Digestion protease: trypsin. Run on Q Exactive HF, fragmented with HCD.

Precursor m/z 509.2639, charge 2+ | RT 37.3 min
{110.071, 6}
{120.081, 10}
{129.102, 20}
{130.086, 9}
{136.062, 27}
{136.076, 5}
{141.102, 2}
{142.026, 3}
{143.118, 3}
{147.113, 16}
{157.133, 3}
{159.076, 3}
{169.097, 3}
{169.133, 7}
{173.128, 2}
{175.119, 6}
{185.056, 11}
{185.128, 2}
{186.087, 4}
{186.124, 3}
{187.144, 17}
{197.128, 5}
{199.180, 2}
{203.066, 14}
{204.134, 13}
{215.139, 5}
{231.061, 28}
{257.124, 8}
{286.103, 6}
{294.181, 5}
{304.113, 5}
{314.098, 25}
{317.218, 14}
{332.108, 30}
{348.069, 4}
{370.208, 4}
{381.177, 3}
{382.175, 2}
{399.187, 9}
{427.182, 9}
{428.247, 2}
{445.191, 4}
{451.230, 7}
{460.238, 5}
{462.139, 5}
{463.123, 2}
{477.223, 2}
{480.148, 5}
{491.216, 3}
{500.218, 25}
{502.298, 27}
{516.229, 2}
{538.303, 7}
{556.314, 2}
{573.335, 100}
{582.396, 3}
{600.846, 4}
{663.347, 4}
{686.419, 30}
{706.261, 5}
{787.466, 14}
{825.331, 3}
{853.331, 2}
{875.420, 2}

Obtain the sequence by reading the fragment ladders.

The neutral mass calculated from the precursor m/z 509.2639 and charge 2+ is 1016.513 Da.

From the C-terminus, the y series, with water plus one proton (19.018) as its origin:
y1 147.113: +128.095 = K
y2 204.134: +57.021 = G
y3 317.218: +113.084 = L/I
y5 502.298: +185.080 = a mass that would fit A + N, or G + Q
y6 573.335: +71.037 = A
y7 686.419: +113.084 = L/I
y8 787.466: +101.047 = T
End of the y ladder to MH+: 230.05 = perhaps D + D

We read the b series from the N-terminus, starting from a proton (1.007):
b2 231.061: +230.054 = perhaps D + D
b3 332.108: +101.047 = T
b4 445.191: +113.083 = L/I
b5 516.229: +71.038 = A

The steps fix (230.054 Da)TLA(185.080 Da)LGK, where a mass stands for residues that they leave open. Each L may be isoleucine.

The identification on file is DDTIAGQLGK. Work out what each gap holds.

DD weighs 230.054, for the gap of 230.054.
GQ weighs 185.080, for the gap of 185.080.
Peptide mass: 1016.514 Da (calculated).

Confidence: 99%
Assigned peaks: {"147.113": "y1", "204.134": "y2", "317.218": "y3", "502.298": "y5", "573.335": "y6", "686.419": "y7", "787.466": "y8", "231.061": "b2", "332.108": "b3", "445.191": "b4", "516.229": "b5", "129.102": "y1-H2O", "130.086": "y1-NH3", "186.124": "y2-H2O", "428.247": "y4-NH3", "556.314": "y6-NH3", "314.098": "b3-H2O", "427.182": "b4-H2O", "203.066": "a2", "304.113": "a3", "157.133": "int. IA-CO", "185.128": "int. IA", "186.087": "int. GQ", "187.144": "int. TI-CO", "197.128": "int. TI-H2O", "215.139": "int. TI", "257.124": "int. AGQ", "370.208": "int. IAGQ"}